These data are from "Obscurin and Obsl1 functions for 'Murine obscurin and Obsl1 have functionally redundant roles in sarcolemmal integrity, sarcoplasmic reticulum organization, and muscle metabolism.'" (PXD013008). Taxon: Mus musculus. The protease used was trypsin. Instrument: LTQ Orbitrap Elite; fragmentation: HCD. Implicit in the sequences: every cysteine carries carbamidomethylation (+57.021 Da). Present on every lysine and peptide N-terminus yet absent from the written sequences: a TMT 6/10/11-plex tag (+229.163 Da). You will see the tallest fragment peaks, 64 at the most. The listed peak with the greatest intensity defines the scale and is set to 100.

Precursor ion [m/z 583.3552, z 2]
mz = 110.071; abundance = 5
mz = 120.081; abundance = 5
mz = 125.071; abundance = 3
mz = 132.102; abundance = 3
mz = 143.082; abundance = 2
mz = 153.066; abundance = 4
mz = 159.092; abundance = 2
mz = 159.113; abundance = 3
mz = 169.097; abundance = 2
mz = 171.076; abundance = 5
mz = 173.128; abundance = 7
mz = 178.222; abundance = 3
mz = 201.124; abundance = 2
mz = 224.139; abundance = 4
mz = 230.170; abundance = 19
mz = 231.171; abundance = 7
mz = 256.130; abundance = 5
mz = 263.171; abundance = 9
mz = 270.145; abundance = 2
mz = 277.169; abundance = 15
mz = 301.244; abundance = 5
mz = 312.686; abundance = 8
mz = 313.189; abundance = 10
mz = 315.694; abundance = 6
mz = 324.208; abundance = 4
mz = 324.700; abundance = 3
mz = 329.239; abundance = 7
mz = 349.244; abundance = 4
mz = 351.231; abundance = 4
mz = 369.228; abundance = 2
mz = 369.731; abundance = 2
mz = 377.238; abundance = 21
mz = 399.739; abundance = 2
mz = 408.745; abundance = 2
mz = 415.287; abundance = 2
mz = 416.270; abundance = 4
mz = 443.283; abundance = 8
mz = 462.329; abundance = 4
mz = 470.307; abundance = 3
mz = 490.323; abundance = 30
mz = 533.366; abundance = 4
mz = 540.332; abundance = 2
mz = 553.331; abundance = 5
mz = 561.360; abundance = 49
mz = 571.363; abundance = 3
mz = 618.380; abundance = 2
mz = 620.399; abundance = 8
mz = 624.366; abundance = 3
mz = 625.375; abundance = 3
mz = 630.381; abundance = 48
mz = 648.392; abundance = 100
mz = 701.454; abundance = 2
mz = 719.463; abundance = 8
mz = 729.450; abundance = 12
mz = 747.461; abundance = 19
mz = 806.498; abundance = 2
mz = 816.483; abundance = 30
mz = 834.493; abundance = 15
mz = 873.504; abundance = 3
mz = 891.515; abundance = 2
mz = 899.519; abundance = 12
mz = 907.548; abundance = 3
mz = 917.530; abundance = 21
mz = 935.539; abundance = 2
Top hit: FLASVSTVL (prob. 0.50); FIASVSTVL (prob. 0.50)
Precursor neutral mass: 1164.696 Da
Assigned peaks (best match): {"F immonium": 120.081, "y_1+": 132.102, "int TV-CO": 173.128, "int TV": 201.124, "intact tag": 230.170, "y_2+": 231.171, "a_1+": 349.244, "b_1+": 377.238, "a_2+": 462.329, "b_2+": 490.323, "a_3+": 533.366, "b_3+": 561.360, "a_4+": 620.399, "b_4-H2O+": 630.381, "b_4+": 648.392, "a_5+": 719.463, "b_5-H2O+": 729.450, "b_5+": 747.461, "a_6+": 806.498, "b_6-H2O+": 816.483, "b_6+": 834.493, "a_7+": 907.548, "b_7-H2O+": 917.530, "b_7+": 935.539}